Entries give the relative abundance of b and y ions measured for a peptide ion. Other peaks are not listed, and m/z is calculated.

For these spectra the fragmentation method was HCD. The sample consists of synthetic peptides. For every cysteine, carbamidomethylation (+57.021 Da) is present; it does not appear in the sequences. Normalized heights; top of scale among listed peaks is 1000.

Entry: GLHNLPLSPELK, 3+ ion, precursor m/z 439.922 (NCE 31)
147.113 120 (y1)
171.113 20 (b2)
243.650 290 (y4 2+)
260.197 510 (y2)
268.153 30 (b5 2+)
287.166 80 (y5 2+)
308.172 190 (b3)
316.679 670 (b6 2+)
373.221 30 (b7 2+)
389.239 100 (y3)
392.234 110 (y7 2+)
416.737 40 (b8 2+)
422.215 390 (b4)
486.292 960 (y4)
535.299 720 (b5)
573.324 1000 (y5)
574.327 230 (y10 2+)
632.352 160 (b6)
686.408 290 (y6)
745.436 110 (b7)
783.461 120 (y7)
832.468 10 (b8)

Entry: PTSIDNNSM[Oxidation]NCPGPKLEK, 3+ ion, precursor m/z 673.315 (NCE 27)
147.113 132 (y1)
199.108 316 (b2)
276.155 79 (y2)
286.140 105 (b3)
384.734 132 (y7 2+)
389.239 105 (y3)
399.224 53 (b4)
464.750 26 (y8 2+)
514.251 105 (b5)
521.771 26 (y9 2+)
595.289 53 (y10 2+)
614.387 79 (y5)
628.294 53 (b6)
638.805 105 (y11 2+)
671.409 79 (y6)
695.826 79 (y12 2+)
742.337 53 (b7)
752.848 211 (y13 2+)
768.461 658 (y7)
810.361 395 (y14 2+)
829.369 26 (b8)
866.903 158 (y15 2+)
871.895 53 (b16 2+)
910.419 1000 (y16 2+)
928.492 79 (y8)
936.417 79 (b17 2+)
960.943 605 (y17 2+)
1042.535 105 (y9)
1276.602 26 (y11)

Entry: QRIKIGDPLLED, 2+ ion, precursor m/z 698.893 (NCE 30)
263.087 90 (y2)
285.167 90 (b2)
376.171 120 (y3)
398.251 70 (b3)
406.243 160 (b7 2+)
454.769 100 (b8 2+)
511.311 860 (b9 2+)
526.346 110 (b4)
567.853 840 (b10 2+)
586.308 560 (y5)
632.375 350 (b11 2+)
639.430 150 (b5)
696.452 90 (b6)
811.478 1000 (b7)
1021.615 260 (b9)
1134.699 200 (b10)

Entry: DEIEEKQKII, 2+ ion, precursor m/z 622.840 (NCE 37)
132.102 60 (y1)
245.077 1000 (b2)
245.186 130 (y2)
358.161 140 (b3)
373.281 70 (y3)
444.263 30 (y7 2+)
487.203 70 (b4)
500.806 30 (y8 2+)
501.340 30 (y4)
557.293 50 (b9 2+)
616.246 50 (b5)
629.434 50 (y5)
744.341 20 (b6)
758.477 50 (y6)
872.400 110 (b7)
887.520 80 (y7)
1000.495 40 (b8)

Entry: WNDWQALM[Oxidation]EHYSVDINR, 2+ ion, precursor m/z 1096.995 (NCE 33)
175.119 268 (y1)
289.162 268 (y2)
301.130 227 (b2)
402.246 1000 (y3)
416.156 814 (b3)
517.273 577 (y4)
602.236 227 (b4)
616.341 247 (y5)
696.832 62 (y11 2+)
703.373 917 (y6)
730.294 134 (b5)
732.351 82 (y12 2+)
801.331 175 (b6)
866.437 876 (y7)
889.420 289 (y14 2+)
914.416 93 (b7)
946.933 82 (y15 2+)
1003.496 845 (y8)
1003.955 82 (y16 2+)
1132.538 629 (y9)
1279.574 320 (y10)
1392.658 144 (y11)
1463.695 309 (y12)
1591.753 62 (y13)

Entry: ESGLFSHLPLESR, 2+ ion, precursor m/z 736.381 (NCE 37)
175.119 90 (y1)
217.082 100 (b2)
262.151 380 (y2)
274.103 220 (b3)
387.187 110 (b4)
504.278 80 (y4)
601.330 1000 (y5)
714.414 360 (y6)
758.347 90 (b7)
851.473 330 (y7)
871.431 90 (b8)
938.505 500 (y8)
1085.574 320 (y9)

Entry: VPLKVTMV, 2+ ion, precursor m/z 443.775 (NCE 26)
118.086 120 (y1)
197.128 50 (b2)
249.127 40 (y2)
385.236 80 (b7 2+)
394.241 1000 (y7 2+)
438.307 50 (b4)
537.376 10 (b5)
577.338 60 (y5)
638.424 50 (b6)
690.422 140 (y6)
769.464 100 (b7)
787.475 210 (y7)

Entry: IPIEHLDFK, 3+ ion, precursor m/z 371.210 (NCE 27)
147.113 260 (y1)
211.144 240 (b2)
261.650 20 (y4 2+)
294.181 1000 (y2)
295.668 20 (b5 2+)
330.179 60 (y5 2+)
394.701 50 (y6 2+)
409.208 180 (y3)
451.243 200 (y7 2+)
499.769 690 (y8 2+)
522.292 170 (y4)
590.330 90 (b5)
659.351 250 (y5)
788.394 530 (y6)
901.478 230 (y7)

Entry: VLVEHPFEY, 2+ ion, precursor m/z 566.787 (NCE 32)
182.081 590 (y1)
213.160 1000 (b2)
311.124 100 (y2)
312.228 50 (b3)
441.271 30 (b4)
458.192 60 (y3)
476.250 10 (b8 2+)
555.245 930 (y4)
578.330 220 (b5)
675.382 20 (b6)
692.304 230 (y5)
821.346 160 (y6)
822.451 60 (b7)
920.415 980 (y7)
951.493 160 (b8)
1033.499 370 (y8)

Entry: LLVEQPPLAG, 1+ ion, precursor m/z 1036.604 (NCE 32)
227.175 80 (b2)
326.244 40 (b3)
357.213 80 (y4)
454.266 1000 (y5)
455.286 30 (b4)
583.345 20 (b5)
680.398 20 (b6)
961.572 20 (b9)

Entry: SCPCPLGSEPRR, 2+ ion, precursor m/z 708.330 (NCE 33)
175.119 210 (y1)
248.070 280 (b2)
345.123 20 (b3)
428.273 300 (y3)
456.257 200 (y8 2+)
505.153 40 (b4)
536.272 30 (y9 2+)
584.798 1000 (y10 2+)
644.347 20 (y5)
664.814 110 (y11 2+)
701.369 80 (y6)
814.453 30 (y7)
911.506 280 (y8)
988.386 50 (b9)
1071.536 20 (y9)
1168.589 200 (y10)
1241.540 60 (b11)

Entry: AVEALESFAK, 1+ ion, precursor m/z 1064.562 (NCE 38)
147.113 210 (y1)
171.113 820 (b2)
218.150 340 (y2)
300.155 1000 (b3)
365.218 180 (y3)
371.193 620 (b4)
452.250 260 (y4)
484.277 90 (b5)
581.293 80 (y5)
613.319 20 (b6)
694.377 40 (y6)
765.414 20 (y7)